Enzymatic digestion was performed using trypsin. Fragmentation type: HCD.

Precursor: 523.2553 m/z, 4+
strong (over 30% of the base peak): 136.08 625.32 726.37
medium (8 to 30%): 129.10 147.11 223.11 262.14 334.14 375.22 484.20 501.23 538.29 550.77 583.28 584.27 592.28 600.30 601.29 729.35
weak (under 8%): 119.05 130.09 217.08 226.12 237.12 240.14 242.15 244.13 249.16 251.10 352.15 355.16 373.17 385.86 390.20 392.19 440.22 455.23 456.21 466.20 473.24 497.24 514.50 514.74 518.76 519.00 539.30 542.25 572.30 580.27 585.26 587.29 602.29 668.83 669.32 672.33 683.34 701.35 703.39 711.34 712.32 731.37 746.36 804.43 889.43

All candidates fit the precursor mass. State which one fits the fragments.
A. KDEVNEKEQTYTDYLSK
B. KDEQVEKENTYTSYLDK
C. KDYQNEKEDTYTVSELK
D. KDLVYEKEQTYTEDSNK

The answer is B, KDEQVEKENTYTSYLDK. For the b and y ions, the match counts are 8 for A, 14 for B, 2 for C and 2 for D.

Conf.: very high
Fragment ions:
| m/z | ion |
|---|---|
| 147.11 | y1 |
| 262.14 | y2 |
| 375.22 | y3 |
| 538.29 | y4 |
| 625.32 | y5 |
| 726.37 | y6 |
| 889.43 | y7 |
| 244.13 | b2 |
| 373.17 | b3 |
| 501.23 | b4 |
| 600.30 | b5 |
| 729.35 | b6 |
| 550.77 | b9++ |
| 601.29 | b10++ |
| 129.10 | y1-H2O |
| 130.09 | y1-NH3 |
| 672.33 | y11-H2O++ |
| 226.12 | b2-H2O |
| 355.16 | b3-H2O |
| 484.20 | b4-NH3 |
| 583.28 | b5-NH3 |
| 711.34 | b6-H2O |
| 712.32 | b6-NH3 |
| 542.25 | b9-NH3++ |
| 592.28 | b10-H2O++ |
| 473.24 | a4 |
| 572.30 | a5 |
| 701.35 | a6 |
| 518.76 | prec-H2O++++ |
| 519.00 | prec-NH3++++ |
| 223.11 | int. SY-CO |
| 251.10 | int. SY |
| 334.14 | int. YTS-H2O |
| 352.15 | int. YTS |
| 136.08 | imm(Y) |